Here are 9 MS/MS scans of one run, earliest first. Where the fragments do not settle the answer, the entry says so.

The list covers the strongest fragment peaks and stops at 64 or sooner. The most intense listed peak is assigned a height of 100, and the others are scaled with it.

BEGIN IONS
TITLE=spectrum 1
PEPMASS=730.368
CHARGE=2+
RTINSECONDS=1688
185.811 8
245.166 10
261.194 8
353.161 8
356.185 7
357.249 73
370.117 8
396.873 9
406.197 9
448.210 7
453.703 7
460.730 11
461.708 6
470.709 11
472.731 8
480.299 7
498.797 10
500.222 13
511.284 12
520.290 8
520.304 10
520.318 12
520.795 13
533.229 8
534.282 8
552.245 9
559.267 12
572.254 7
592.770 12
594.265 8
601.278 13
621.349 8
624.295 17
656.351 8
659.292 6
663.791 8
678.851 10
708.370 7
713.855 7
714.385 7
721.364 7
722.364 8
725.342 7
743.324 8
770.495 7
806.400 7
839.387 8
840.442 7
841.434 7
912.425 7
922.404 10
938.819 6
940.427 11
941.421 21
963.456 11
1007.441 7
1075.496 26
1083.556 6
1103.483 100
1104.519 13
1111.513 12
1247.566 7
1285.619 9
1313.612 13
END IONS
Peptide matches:
1. [Carbamidomethyl]-YRGQYNTYPIK - very weak, 30%
Observed mass: 1458.721 Da
Explained peaks: y3 (357.249) | b7-H2O++ (461.708) | b7++ (470.709) | y4 (520.318) | b8++ (552.245) | y5 (621.349) | precursor-H2O++ (721.364) | b5 (725.342) | b6 (839.387) | a7 (912.425) | b7-H2O (922.404) | b7 (940.427) | a8 (1075.496) | y9 (1083.556) | b8 (1103.483) | b10 (1313.612)

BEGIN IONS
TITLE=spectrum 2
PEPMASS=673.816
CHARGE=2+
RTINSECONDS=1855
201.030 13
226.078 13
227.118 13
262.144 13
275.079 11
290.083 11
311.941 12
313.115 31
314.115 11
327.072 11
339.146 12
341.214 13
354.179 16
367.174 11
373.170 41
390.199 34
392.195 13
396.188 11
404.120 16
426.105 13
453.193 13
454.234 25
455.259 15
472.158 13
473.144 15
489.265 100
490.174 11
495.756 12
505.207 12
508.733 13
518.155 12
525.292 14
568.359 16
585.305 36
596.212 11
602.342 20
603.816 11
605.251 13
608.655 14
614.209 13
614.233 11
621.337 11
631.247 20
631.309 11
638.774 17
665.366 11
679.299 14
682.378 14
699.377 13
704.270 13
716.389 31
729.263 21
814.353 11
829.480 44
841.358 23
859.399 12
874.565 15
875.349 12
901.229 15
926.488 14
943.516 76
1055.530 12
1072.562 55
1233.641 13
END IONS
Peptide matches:
1. [Carbamidomethyl]-GC[Carbamidomethyl]ENLNIVQDK - strong, 90%
Cleavages seen: 8 of 10 | Organism: Homo sapiens | Observed mass: 1345.617 Da | Order taken from the database: G1-C2, D10-K11
Explained peaks: y2 (262.144) | b2 (275.079) | internal-LNI (341.214) | y3-NH3 (373.170) | y3 (390.199) | b3 (404.120) | internal-NLNI (455.259) | y4 (489.265) | b4 (518.155) | y5 (602.342) | b5-NH3 (614.233) | b5 (631.247) | y6-NH3 (699.377) | y6 (716.389) | y7 (829.480) | b7-NH3 (841.358) | y8-NH3 (926.488) | y8 (943.516) | y9-NH3 (1055.530) | y9 (1072.562)

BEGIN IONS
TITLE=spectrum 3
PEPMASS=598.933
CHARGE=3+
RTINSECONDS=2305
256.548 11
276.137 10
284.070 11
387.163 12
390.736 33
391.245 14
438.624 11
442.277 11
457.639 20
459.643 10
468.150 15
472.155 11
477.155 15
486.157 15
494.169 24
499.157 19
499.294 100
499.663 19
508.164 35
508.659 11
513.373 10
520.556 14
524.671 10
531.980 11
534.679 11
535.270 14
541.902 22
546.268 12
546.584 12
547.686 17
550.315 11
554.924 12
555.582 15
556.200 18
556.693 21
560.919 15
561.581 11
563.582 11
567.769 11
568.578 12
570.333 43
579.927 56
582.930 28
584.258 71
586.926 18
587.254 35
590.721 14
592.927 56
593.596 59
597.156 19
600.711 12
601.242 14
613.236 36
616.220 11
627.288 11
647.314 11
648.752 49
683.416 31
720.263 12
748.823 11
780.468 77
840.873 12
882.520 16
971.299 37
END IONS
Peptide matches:
1. GGGSQDSSAETPLAGGLPR with a calcium ion in place of two protons (+37.947 Da) (unlocalised) - weak, 40%
Observed mass: 1793.777 Da
Explained peaks: b5 (387.163) | y8++ (390.736) | y4 (442.277) | y5 (499.294) | y17+++ (560.919) | y6 (570.333) | y18+++ (579.927) | precursor-H2O+++ (592.927) | y13++ (647.314) | y7 (683.416) | y8 (780.468) | y17++ (840.873)

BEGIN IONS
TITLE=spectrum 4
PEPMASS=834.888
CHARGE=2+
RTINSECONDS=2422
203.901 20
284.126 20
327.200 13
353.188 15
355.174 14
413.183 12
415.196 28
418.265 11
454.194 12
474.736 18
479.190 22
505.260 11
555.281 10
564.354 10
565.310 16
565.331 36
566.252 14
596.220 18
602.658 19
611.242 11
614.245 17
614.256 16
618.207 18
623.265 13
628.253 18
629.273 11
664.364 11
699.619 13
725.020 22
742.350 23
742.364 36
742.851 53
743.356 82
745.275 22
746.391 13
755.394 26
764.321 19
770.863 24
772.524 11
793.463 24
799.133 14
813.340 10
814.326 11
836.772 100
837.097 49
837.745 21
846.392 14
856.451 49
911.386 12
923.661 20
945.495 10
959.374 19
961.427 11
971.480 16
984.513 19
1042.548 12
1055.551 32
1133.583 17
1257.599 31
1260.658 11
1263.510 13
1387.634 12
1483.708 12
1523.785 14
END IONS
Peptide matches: none found
Observed mass: 1667.761 Da

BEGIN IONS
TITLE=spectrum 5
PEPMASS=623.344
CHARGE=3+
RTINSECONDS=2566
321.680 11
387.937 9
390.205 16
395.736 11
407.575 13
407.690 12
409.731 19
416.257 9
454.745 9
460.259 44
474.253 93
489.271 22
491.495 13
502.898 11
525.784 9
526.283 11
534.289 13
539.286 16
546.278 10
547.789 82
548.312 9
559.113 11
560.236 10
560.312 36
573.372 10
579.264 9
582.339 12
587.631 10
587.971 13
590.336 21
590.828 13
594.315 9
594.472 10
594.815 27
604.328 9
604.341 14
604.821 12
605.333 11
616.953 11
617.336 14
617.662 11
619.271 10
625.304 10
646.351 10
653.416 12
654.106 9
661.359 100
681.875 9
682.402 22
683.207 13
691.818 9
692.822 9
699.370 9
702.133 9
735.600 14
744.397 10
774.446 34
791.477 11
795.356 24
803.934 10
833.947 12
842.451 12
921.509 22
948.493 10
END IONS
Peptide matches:
1. SVQRPLHEFITAVQSR - very strong, 99%
Cleavages seen: 10 of 15 | Organism: Homo sapiens | Observed mass: 1867.010 Da | Termini: one end was not made by the enzyme | Order taken from the database: S1-R4, P5-L6, S15-R16
Explained peaks: y3 (390.205) | b7++ (409.731) | b8++ (474.253) | y4 (489.271) | y9++ (525.784) | y9++ 13C (526.283) | b9-NH3++ (539.286) | b9++ (547.789) | y5 (560.312) | y10++ (594.315) | b10++ (604.328) | precursor-H2O+++ (617.336) | precursor-NH3+++ (617.662) | b11-NH3++ (646.351) | y6 (661.359) | y12++ (699.370) | y7 (774.446) | b14++ (803.934) | y8 (921.509)

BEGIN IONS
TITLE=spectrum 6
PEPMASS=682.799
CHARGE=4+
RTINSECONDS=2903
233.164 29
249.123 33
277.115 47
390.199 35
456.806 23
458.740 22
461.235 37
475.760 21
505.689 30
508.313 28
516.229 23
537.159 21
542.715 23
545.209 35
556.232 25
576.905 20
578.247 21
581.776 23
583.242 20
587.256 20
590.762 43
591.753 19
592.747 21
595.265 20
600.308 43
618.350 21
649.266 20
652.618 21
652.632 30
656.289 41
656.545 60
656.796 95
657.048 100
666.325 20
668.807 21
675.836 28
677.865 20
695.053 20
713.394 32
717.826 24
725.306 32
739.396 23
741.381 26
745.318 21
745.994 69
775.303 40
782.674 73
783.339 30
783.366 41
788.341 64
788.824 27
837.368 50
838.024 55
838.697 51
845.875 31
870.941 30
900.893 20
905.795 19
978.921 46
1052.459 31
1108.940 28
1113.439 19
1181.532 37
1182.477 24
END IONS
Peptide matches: no peptide assigned
Observed mass: 2727.167 Da

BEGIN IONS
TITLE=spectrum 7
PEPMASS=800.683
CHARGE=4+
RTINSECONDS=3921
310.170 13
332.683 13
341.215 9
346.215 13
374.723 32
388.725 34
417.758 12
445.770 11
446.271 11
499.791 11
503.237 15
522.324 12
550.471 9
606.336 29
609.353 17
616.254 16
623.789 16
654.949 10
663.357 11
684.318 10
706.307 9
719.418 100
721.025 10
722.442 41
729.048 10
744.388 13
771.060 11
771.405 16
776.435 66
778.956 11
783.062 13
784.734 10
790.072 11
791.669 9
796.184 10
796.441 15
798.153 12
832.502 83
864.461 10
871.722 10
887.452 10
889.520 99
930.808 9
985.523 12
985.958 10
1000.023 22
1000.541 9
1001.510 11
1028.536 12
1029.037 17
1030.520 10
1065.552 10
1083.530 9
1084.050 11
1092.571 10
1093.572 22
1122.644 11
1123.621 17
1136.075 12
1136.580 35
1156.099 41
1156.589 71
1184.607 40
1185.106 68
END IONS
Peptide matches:
1. AGLLHNILPSQSTDLH[Carbamidomethyl]HSVGTELLSLVYK - very weak, 15%
2. AGLLHNILPSQSTDLHH[Carbamidomethyl]SVGTELLSLVYK - very weak, 15%
Observed mass: 3198.703 Da
Explained peaks (top candidate): y2 (310.170) | internal-NIL (341.215) | b10-H2O++ (499.791) | y4 (522.324) | b6 (606.336) | y5 (609.353) | internal-PSQSTD (616.254) | b7 (719.418) | y6 (722.442) | y21+++ (790.072) | precursor-H2O++++ (796.184) | precursor-NH3++++ (796.441) | b8 (832.502) | b24+++ (864.461) | y18++ (1028.536) | y18++ 13C (1029.037) | b19-H2O++ (1030.520) | y19-NH3++ (1084.050) | y19++ (1092.571) | y10 (1122.644) | y20++ (1136.075) | y21++ (1184.607) | y21++ 13C (1185.106)

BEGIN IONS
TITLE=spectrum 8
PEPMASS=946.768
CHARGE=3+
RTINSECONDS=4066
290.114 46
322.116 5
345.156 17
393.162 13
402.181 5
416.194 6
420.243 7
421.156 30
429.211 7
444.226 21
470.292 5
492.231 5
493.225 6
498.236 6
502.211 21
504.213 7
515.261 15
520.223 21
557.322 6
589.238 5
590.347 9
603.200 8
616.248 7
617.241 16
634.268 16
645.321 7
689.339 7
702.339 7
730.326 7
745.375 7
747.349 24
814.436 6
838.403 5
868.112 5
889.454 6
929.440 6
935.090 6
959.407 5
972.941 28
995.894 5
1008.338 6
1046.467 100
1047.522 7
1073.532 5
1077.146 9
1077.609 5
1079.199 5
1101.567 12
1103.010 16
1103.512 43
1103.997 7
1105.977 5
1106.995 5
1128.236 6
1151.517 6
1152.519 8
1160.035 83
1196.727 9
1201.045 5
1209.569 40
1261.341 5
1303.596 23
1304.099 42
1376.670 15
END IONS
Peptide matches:
1. TMGMVNIFN[Ammonia-loss]GDADLSGMTWSHGLSVSK - moderate, 70%
Observed mass: 2837.282 Da
Explained peaks: b3 (290.114) | internal-MVN (345.156) | a4 (393.162) | internal-GMVN (402.181) | y4 (420.243) | b4 (421.156) | a5 (492.231) | b5-H2O (502.211) | b5 (520.223) | y6 (590.347) | b6-H2O (616.248) | b6-NH3 (617.241) | b6 (634.268) | y12++ (645.321) | b7-NH3 (730.326) | y14++ (745.375) | b7 (747.349) | y8 (814.436) | y16++ (838.403) | y19++ (972.941) | y20++ (1046.467) | y10 (1101.567) | y21++ (1103.010) | y22-NH3++ (1151.517) | y22++ (1160.035) | y23++ (1209.569) | y25++ (1303.596) | y25++ 13C (1304.099) | y13 (1376.670)

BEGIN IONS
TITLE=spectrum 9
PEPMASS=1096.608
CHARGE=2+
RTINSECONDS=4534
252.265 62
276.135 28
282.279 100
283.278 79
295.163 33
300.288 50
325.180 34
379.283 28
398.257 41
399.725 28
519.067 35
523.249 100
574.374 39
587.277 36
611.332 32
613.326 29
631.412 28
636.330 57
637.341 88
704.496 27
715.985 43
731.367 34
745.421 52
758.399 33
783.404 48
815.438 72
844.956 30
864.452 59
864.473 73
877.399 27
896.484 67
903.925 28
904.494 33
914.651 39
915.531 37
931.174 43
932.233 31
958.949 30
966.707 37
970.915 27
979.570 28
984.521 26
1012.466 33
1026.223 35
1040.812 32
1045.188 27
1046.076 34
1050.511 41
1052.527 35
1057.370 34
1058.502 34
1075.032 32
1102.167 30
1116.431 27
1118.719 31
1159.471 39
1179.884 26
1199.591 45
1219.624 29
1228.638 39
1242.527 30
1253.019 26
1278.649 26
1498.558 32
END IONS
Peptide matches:
1. LFFDLFLSSFQGLLVAVLY - strong, 85%
Cleavages seen: 5 of 18 | Organism: Homo sapiens | Observed mass: 2191.201 Da | Termini: one end was not made by the enzyme | Order taken from the database: L1-D4, S8-V17, L18-Y19
Explained peaks: y2 (295.163) | b4 (523.249) | b5 (636.330) | b6 (783.404) | b7 (896.484) | b9-H2O (1052.527) | b10-H2O (1199.591)

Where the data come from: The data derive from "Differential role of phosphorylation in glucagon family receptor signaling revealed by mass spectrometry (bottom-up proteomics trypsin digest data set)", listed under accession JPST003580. The biological material was derived from Homo sapiens. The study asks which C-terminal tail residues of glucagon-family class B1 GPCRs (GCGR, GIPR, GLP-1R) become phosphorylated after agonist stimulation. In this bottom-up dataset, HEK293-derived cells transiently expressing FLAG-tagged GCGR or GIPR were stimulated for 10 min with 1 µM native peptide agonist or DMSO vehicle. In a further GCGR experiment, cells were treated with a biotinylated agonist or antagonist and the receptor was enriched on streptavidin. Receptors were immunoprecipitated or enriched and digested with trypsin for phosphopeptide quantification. The sample: strain: FreeStyle 293-F; material: cells; treatment: vehicle (DMSO); time: 10 min. Digestion: trypsin.